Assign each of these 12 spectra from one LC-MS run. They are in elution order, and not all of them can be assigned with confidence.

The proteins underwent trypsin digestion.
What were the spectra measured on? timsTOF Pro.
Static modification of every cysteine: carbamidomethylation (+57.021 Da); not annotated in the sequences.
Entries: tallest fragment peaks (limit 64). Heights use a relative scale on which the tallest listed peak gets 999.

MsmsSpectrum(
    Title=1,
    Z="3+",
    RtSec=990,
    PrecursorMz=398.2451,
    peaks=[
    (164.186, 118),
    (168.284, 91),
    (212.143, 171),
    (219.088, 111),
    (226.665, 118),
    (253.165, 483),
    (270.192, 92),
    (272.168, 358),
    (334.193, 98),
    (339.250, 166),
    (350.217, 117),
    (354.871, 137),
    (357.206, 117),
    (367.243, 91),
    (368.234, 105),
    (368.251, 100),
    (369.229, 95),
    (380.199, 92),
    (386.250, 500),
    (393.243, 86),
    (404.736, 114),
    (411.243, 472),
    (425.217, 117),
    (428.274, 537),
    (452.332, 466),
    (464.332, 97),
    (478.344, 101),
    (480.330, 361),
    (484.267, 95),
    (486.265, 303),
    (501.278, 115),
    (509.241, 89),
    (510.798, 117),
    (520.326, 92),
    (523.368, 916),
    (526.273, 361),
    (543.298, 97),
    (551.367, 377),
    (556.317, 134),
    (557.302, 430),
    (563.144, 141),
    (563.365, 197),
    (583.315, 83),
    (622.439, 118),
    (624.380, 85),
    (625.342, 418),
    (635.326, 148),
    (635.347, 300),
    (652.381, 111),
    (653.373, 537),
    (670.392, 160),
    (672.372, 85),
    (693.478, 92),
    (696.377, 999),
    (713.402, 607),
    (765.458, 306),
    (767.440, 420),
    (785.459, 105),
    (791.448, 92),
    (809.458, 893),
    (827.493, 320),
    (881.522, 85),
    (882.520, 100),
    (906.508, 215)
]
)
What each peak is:
272.168	y2 +PR
428.274	y3 +R
543.298	y4 +D
713.402	y6 +AV
357.206	y6++
270.192	b2 +LR
367.243	b3 +P
480.330	b4 +I
551.367	b5 +A
765.458	b7 +VD
411.243	y3-NH3
526.273	y4-NH3
625.342	y5-NH3
696.377	y6-NH3
809.458	y7-NH3
404.736	y7-H2O++
906.508	y8-NH3
253.165	b2-NH3
350.217	b3-NH3
339.250	a3
452.332	a4
523.368	a5
652.381	internal PIAVDR
Match: LRPIAVDRPR
Certainty: secure
Formula: C52H93N19O13; Explained intensity: 57%; Bond coverage: 7 of 9

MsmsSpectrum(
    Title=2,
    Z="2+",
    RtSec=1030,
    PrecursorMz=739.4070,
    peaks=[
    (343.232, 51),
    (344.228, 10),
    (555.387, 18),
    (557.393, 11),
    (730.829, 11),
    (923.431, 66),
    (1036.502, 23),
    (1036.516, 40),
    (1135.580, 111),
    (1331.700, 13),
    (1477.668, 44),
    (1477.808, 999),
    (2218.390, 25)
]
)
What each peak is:
343.232	y3 +PVK
555.387	y5 +IV
923.431	b8
1036.516	b9 +I
1135.580	b10 +V
1331.700	b12 +PV
1477.808	prec
Match: HRPQSTTDIVPVK
Certainty: probable
Formula: C64H108N20O20; Explained intensity: 91%; Bond coverage: 4 of 12

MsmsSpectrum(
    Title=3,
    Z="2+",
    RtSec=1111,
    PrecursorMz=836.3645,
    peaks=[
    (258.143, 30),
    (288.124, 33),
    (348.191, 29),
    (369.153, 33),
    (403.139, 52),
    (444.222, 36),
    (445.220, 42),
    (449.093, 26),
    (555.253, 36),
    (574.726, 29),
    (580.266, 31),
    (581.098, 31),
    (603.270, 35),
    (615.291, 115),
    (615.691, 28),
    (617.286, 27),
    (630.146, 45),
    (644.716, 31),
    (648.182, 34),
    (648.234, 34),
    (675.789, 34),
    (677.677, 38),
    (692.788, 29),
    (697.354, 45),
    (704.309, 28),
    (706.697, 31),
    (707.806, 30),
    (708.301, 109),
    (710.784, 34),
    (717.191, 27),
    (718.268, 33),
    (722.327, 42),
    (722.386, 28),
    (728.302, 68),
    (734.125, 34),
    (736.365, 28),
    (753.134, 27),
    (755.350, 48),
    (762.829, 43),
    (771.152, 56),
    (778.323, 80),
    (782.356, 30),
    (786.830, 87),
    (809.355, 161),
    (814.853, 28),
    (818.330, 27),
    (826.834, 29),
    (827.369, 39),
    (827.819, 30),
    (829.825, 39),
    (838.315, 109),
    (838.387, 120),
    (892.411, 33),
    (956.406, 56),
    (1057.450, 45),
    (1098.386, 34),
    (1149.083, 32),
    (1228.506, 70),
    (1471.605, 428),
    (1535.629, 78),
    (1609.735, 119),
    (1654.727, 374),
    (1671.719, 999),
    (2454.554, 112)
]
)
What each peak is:
348.191	y3 +SNK
722.327	y7
809.355	y8 +S
956.406	y9 +M[Oxidation]
1057.450	y10 +T
1228.506	y12 +GN
707.806	y13++ +W
1471.605	y14 +G
786.830	y15++ +T
258.143	b3 +VTG
444.222	b4 +W
615.291	b6 +GN
617.286	y6-H2O
704.309	y7-H2O
778.323	y15-NH3++
827.369	prec-H2O++
1671.719	prec
Match: VTGWGNTM[Oxidation]SSTADSNK
Certainty: secure
Formula: C67H106N20O28S; Explained intensity: 49%; Bond coverage: 9 of 15

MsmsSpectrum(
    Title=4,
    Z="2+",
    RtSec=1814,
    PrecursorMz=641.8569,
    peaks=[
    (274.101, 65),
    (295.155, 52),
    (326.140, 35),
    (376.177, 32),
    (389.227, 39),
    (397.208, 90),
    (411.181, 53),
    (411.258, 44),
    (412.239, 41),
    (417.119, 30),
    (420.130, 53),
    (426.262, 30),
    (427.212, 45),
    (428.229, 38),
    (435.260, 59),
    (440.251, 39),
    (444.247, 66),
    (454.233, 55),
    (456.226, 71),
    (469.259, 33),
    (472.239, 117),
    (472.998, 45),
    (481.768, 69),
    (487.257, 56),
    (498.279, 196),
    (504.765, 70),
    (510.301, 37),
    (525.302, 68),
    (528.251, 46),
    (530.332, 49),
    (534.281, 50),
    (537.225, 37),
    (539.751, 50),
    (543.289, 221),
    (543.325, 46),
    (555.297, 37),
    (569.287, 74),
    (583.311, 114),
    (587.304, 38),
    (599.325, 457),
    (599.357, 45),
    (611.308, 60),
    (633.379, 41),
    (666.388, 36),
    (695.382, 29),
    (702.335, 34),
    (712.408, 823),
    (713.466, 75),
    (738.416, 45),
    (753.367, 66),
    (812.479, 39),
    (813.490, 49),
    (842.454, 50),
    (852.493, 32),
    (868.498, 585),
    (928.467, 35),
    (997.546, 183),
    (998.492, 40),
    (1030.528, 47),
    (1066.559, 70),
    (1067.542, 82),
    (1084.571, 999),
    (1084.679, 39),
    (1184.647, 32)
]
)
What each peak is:
498.279	y4
599.325	y5 +T
712.408	y6 +L
868.498	y8 +GV
997.546	y9 +E
1084.571	y10 +S
472.239	b5
695.382	y6-NH3
1066.559	y10-H2O
1067.542	y10-NH3
534.281	y10-NH3++
397.208	b4-H2O
454.233	b5-H2O
444.247	a5
274.101	internal SEG
Match: VVSEGVLTSVHR
Certainty: secure
Formula: C55H95N17O18; Explained intensity: 61%; Bond coverage: 7 of 11

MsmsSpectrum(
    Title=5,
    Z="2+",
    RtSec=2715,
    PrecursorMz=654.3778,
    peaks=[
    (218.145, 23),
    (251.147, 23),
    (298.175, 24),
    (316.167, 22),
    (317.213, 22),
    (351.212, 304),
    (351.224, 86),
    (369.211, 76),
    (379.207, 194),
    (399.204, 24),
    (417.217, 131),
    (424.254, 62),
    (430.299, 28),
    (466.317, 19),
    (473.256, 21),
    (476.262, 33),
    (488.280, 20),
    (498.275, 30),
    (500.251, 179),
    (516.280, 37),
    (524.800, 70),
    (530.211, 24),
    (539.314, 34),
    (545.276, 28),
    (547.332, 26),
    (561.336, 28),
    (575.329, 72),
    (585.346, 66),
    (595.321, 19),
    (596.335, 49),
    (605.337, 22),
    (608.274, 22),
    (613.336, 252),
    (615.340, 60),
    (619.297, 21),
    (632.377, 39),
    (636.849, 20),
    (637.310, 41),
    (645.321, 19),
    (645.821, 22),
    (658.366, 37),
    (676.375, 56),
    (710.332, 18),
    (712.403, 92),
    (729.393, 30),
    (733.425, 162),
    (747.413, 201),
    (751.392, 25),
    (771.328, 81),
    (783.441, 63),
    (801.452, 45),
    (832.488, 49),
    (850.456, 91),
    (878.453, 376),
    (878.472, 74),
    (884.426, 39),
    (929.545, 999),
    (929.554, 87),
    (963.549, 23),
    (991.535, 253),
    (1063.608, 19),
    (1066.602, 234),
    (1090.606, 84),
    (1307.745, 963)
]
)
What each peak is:
317.213	y3 +VAK
430.299	y4 +L
561.336	y5 +M
632.377	y6 +A
733.425	y7 +T
832.488	y8 +V
929.545	y9 +P
1066.602	y10 +H
379.207	b4
476.262	b5 +P
575.329	b6 +V
676.375	b7 +T
747.413	b8 +A
878.453	b9 +M
991.535	b10 +L
1090.606	b11 +V
524.800	y10-H2O++
658.366	b7-H2O
729.393	b8-H2O
351.212	a4
547.332	a6
850.456	a9
1307.745	prec
251.147	internal LH
298.175	internal PVT
316.167	internal AML
369.211	internal PVTA
417.217	internal TAML
500.251	internal PVTAM
613.336	internal PVTAML
Match: GALHPVTAMLVAK
Certainty: secure
Formula: C59H102N16O15S; Explained intensity: 79%; Bond coverage: 9 of 12

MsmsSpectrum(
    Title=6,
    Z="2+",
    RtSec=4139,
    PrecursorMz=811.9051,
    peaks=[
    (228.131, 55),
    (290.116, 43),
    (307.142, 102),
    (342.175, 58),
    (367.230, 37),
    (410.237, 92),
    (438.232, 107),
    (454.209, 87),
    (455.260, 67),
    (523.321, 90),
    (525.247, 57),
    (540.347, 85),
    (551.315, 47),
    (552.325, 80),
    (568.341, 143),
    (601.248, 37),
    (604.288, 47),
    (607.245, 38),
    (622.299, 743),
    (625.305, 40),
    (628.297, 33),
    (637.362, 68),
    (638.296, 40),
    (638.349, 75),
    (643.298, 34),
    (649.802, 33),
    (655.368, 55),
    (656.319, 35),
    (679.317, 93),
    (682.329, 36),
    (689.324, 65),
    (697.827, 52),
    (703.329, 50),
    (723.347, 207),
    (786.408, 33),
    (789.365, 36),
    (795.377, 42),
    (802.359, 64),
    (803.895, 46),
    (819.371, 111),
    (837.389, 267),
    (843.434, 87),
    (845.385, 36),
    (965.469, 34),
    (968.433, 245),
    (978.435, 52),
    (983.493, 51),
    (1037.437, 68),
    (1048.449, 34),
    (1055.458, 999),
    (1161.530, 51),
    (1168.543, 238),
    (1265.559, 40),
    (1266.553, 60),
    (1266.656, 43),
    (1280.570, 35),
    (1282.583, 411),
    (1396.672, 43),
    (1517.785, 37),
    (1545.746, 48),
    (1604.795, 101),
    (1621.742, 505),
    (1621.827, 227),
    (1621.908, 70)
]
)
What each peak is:
307.142	y2 +CK
454.209	y3 +F
525.247	y4 +A
622.299	y5 +P
723.347	y6 +T
837.389	y7 +N
968.433	y8 +M
1055.458	y9 +S
1168.543	y10 +L
1282.583	y11 +N
228.131	b3 +AGV
455.260	b5 +IN
568.341	b6 +L
655.368	b7 +S
786.408	b8 +M
290.116	y2-NH3
819.371	y7-H2O
1037.437	y9-H2O
1265.559	y11-NH3
689.324	y12-H2O++
438.232	b5-NH3
551.315	b6-NH3
637.362	b7-H2O
638.349	b7-NH3
983.493	b10-H2O
540.347	a6
1266.553	y11-NH3 isotope
Match: AGVINLSMNTPAFCK
Certainty: secure
Formula: C70H115N19O21S2; Explained intensity: 64%; Bond coverage: 11 of 14

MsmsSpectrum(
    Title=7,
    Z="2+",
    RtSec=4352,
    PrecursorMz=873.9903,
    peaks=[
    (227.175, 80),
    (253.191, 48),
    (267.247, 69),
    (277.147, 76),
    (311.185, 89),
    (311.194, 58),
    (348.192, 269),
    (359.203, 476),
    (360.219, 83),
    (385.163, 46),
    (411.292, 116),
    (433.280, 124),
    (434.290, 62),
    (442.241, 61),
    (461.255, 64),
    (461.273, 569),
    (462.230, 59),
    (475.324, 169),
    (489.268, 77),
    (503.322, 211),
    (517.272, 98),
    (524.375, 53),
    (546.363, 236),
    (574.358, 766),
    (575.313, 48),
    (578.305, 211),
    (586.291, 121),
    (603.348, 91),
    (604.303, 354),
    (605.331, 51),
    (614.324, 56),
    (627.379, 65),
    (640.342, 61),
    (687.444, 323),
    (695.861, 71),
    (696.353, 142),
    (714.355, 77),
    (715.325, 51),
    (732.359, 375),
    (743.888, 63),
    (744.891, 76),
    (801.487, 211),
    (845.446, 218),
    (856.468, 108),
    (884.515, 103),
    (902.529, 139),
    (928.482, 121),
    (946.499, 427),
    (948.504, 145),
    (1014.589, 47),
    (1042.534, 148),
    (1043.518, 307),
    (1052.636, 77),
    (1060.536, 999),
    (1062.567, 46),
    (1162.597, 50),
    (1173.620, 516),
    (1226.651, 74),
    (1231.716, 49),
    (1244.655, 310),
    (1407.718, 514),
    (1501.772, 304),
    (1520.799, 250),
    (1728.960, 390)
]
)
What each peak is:
359.203	y3 +PSR
517.272	y5 +GT
604.303	y6 +S
732.359	y7 +Q
845.446	y8 +L
946.499	y9 +T
1060.536	y10 +N
1173.620	y11 +L
1244.655	y12 +A
1407.718	y13 +Y
1520.799	y14 +I
227.175	b2 +LL
503.322	b4 +IY
574.358	b5 +A
687.444	b6 +L
801.487	b7 +N
902.529	b8 +T
442.241	y4-H2O
586.291	y6-H2O
714.355	y7-H2O
928.482	y9-H2O
1042.534	y10-H2O
1043.518	y10-NH3
578.305	y11-H2O++
1226.651	y12-H2O
614.324	y12-NH3++
884.515	b8-H2O
475.324	a4
546.363	a5
348.192	internal IYA
461.273	internal LIYA
462.230	internal YALN
Match: LLIYALNTLQSGTPSR
Certainty: uncertain
Other contenders: LLIYLANTLQSGTPSR, outside chance

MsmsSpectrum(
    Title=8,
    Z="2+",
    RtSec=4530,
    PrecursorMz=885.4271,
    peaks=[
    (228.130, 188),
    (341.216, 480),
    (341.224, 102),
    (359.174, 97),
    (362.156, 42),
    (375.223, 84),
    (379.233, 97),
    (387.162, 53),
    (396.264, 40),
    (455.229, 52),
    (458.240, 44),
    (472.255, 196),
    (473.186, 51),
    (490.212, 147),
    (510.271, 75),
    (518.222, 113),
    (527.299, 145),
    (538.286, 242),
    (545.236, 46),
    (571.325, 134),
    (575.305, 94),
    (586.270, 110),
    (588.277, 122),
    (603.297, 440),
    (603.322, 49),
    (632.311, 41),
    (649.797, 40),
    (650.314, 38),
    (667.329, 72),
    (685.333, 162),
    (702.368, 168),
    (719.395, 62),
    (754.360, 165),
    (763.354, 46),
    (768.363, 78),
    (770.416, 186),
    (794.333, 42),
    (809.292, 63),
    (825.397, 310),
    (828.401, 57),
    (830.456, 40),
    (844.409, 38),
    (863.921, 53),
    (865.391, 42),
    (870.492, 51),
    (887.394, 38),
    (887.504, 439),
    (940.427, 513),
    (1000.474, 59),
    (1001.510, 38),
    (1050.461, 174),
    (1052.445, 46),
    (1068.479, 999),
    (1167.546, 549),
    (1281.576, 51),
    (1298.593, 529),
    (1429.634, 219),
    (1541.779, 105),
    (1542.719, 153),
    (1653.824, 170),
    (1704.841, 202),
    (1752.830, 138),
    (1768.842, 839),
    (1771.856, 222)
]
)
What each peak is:
375.223	y3 +DLK
538.286	y4 +Y
667.329	y5 +E
754.360	y6 +S
825.397	y7 +A
940.427	y8 +D
1068.479	y9 +Q
1167.546	y10 +V
1298.593	y11 +M
649.797	y11++
1429.634	y12 +M
1542.719	y13 +L
228.130	b2 +LN
341.216	b3 +L
472.255	b4 +M
603.297	b5 +M
702.368	b6 +V
1050.461	y9-H2O
1281.576	y11-NH3
763.354	y13-NH3++
455.229	b4-NH3
586.270	b5-NH3
685.333	b6-NH3
575.305	a5
359.174	internal NLM
362.156	internal MMV
490.212	internal NLMM
Match: LNLMMVQDASEYDLK
Certainty: secure
Formula: C76H124N18O26S2; Explained intensity: 60%; Bond coverage: 11 of 14

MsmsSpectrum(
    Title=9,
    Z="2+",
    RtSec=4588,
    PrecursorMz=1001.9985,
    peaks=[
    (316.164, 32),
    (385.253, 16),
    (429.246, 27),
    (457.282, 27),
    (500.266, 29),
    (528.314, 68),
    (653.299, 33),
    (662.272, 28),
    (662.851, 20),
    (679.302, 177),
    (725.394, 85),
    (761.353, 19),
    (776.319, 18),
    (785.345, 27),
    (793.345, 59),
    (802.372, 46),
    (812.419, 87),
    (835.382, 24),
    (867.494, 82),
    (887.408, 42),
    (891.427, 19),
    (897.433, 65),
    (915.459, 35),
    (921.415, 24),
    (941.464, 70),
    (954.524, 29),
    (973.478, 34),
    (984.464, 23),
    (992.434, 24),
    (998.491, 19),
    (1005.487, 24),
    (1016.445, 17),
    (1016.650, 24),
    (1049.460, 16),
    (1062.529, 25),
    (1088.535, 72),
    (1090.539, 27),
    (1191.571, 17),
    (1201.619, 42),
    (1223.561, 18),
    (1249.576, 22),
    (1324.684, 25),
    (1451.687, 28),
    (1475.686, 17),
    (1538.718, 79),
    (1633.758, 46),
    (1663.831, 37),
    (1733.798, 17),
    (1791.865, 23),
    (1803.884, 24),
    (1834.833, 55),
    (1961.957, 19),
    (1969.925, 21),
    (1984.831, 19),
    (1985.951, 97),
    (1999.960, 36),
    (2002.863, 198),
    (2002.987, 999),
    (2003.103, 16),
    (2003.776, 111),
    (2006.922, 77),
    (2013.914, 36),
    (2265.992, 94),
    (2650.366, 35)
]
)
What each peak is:
385.253	y3 +LPR
725.394	y6 +PNE
812.419	y7 +S
941.464	y8 +E
1088.535	y9 +F
1201.619	y10 +I
500.266	b5
802.372	b8 +GNM
915.459	b9 +I
1062.529	b10 +F
1191.571	b11 +E
785.345	b8-NH3
897.433	b9-H2O
2002.987	prec
Match: LGSLEGNMIFESPNELPR
Certainty: probable
Formula: C87H139N23O29S; Explained intensity: 44%; Bond coverage: 7 of 17

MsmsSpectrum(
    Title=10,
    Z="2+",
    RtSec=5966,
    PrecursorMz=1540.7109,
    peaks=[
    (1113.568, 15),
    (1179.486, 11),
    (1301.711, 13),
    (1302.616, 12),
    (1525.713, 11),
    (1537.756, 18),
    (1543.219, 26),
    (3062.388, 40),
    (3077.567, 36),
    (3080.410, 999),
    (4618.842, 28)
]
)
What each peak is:
3080.410	prec
Match: AEDYPIDLYFLM[Oxidation]DLSDSMQTNLENVK
Certainty: outside chance
Other contenders: AEDYPIDLYFLMDLSDSM[Oxidation]QTNLENVK, outside chance

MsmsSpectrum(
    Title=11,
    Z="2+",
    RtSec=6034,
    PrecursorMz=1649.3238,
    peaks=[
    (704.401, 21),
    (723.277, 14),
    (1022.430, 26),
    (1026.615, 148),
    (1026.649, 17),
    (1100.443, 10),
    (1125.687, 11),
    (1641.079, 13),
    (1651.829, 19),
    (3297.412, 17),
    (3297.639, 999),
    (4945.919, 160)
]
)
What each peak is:
1026.615	y9
1125.687	y10 +V
723.277	b6
1022.430	b9 +ADL
3297.639	prec
Match: IYEDSDADLQLQGFYDEVAVPLLSDIQLK
Certainty: uncertain

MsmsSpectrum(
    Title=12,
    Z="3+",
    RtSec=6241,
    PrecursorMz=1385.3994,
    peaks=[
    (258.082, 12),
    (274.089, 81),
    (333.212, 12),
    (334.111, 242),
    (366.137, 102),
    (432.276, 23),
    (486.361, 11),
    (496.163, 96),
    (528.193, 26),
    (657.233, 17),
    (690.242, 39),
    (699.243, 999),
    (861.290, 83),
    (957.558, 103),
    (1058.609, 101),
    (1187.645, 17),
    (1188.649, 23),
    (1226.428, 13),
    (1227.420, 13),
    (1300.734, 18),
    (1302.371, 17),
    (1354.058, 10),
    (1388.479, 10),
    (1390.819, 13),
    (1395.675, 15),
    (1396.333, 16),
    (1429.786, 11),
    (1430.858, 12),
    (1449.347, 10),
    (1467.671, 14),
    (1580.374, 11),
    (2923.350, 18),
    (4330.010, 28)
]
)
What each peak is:
333.212	y3 +VSK
432.276	y4 +V
957.558	y9
1058.609	y10 +T
1187.645	y11 +E
1300.734	y12 +L
1429.786	y13 +E
1188.649	y11 isotope
Match: LFNNRMKGGVNDNVTMTAYITASLLELETPVTDLVVSK
Certainty: uncertain